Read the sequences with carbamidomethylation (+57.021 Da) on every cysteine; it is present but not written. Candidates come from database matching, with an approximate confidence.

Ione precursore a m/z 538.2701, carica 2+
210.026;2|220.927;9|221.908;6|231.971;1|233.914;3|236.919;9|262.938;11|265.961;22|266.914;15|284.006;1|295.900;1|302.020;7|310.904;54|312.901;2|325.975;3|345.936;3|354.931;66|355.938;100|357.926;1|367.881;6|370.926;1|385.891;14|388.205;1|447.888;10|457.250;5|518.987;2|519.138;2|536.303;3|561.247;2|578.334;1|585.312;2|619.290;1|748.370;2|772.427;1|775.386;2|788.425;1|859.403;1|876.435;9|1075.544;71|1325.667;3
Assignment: AQQYQPGQR
Confidence in the match: 90%
Not ruled out: none found
Modified residues: none | Elemental formula: C45H70N16O15 | Calculated monoisotopic mass: 1074.5207 Da | Precursor error: +4.6 ppm | Explained intensity: 4% | Bond coverage: 4 of 8 | From protein: RNA polymerase-associated protein RapA (rapA, Q3KGV8) | Observed mass: 1074.526 Da
Peak identities:
210.026;2 <?>|220.927;9 <?>|221.908;6 <?>|231.971;1 <?>|233.914;3 <?>|236.919;9 <?>|262.938;11 <?>|265.961;22 <?>|266.914;15 <?>|284.006;1 <?>|295.900;1 <?>|302.020;7 <?>|310.904;54 <?>|312.901;2 <?>|325.975;3 <?>|345.936;3 <?>|354.931;66 <?>|355.938;100 <?>|357.926;1 <?>|367.881;6 <?>|370.926;1 <?>|385.891;14 <?>|388.205;1 <?>|447.888;10 <?>|457.250;5 <y4>|518.987;2 <?>|519.138;2 <?>|536.303;3 <?>|561.247;2 <?>|578.334;1 <?>|585.312;2 <y5>|619.290;1 <b5>|748.370;2 <y6>|772.427;1 <?>|775.386;2 <?>|788.425;1 <?>|859.403;1 <y7-NH3>|876.435;9 <y7>|1075.544;71 <?>|1325.667;3 <?>

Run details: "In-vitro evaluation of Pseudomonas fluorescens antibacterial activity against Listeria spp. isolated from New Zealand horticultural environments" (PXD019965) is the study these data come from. The sample under study is from Pseudomonas fluorescens. Cultures grown 24 h in BHI broth, pelleted; whole-cell lysates urea-denatured, cysteines alkylated with iodoacetamide, trypsin digested; nanoLC-MS/MS on TripleTOF 6600 with information-dependent acquisition, ProteinPilot search against UniProt P. fluorescens. Recorded for this sample: material: cells; medium: BHI broth; time: 24 h growth; extract: whole-cell lysate, tryptic digest. The digest was prepared with trypsin. The mass spectrometer was TripleTOF 6600.